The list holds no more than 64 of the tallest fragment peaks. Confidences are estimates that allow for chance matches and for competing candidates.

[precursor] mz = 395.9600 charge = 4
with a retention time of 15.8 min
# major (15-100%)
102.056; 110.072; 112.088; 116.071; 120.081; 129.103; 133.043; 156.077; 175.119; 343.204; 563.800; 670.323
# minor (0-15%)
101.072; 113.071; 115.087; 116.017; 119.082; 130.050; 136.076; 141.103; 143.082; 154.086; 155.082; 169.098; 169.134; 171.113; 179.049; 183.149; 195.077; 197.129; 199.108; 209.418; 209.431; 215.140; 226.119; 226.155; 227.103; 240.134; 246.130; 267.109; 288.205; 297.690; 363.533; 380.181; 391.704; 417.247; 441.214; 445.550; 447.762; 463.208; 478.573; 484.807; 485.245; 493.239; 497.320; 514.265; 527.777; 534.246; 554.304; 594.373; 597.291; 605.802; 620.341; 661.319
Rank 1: KLEQERQDHERL [0.90]
Modified residues: none
Matched intensity: 26%
Cleavages seen: 5 of 11
Observed mass: 1579.811 Da
Order not shown by the fragments: K1-L2, Q4-D8, R11-L12
Annotated peaks:
ion	m/z
imm Q	101.07
imm E	102.06
imm H	110.07
imm R-NH3	112.09
y2	288.21
precursor-NH3^4	391.70
y3	417.25
b8^2	514.27
y4	554.30
y9-NH3^2	597.29
y9^2	605.80
y10-H2O^2	661.32
y10^2	670.32

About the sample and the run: Organism: Macrostomum lignano. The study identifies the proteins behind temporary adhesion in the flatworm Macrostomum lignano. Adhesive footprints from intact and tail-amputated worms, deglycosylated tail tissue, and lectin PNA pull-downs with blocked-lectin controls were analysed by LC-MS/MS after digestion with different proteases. Conditions of this sample: strain: DV1; material: tail tissue; extract: deglycosylated. Cleavage enzyme: Lys-N. The spectra come from Q Exactive, and fragmentation was by HCD.